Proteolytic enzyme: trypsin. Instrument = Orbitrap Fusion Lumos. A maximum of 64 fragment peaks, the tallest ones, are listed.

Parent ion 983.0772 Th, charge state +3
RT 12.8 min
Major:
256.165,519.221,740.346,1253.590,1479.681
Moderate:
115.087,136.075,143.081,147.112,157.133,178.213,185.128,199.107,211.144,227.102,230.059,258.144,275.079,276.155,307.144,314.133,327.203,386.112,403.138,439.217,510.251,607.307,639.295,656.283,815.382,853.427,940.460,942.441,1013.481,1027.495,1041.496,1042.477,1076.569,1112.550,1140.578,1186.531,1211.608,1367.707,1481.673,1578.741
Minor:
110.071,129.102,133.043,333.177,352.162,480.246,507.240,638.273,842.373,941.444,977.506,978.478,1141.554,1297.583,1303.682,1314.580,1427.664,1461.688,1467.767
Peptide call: C(+57.02)NQMFTEGEEMYLQGSTVWHPDC(+57.02)K
Probability correct: 0.99
Mods: carbamidomethylation on C1 and carbamidomethylation on C23
Intensity explained: 21%
Cleavages seen: 12 of 23
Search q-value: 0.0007
Measured neutral mass: 2946.210 Da
Residues the ladder does not order: C1-N2, M4-Y12, G15-S16, P21-D22
Peak annotations: imm(H) (110.07) | y1-18 (129.10) | a1 (133.04) | imm(Y) (136.08) | y1 (147.11) | b2 (275.08) | y2 (307.14) | b3-17 (386.11) | b3 (403.14) | y4 (519.22) | y5-18 (638.27) | y5 (656.28) | y6 (842.37) | y7 (941.44) | y8 (1042.48) | y10 (1186.53) | y11-17 (1297.58) | y11 (1314.58) | y12 (1427.66)